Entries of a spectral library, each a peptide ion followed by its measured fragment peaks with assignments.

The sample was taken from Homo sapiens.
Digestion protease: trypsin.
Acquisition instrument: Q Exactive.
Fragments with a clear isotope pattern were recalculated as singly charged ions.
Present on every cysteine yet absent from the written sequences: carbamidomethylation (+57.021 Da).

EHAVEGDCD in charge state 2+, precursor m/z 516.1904
72.081 14 V immonium
84.045 23 E-H2O immonium
84.081 21
86.097 20
88.039 22 D immonium
96.813 24
102.055 13 a1
126.410 10
129.102 26
133.043 100 C(cam) immonium
134.045 71 y1
136.076 60
159.742 15
189.124 12
267.109 16 b2
294.074 27 y2
338.145 47 b3
364.522 10
411.293 11
437.214 15 b4
772.207 14
Estimated confidence: almost certain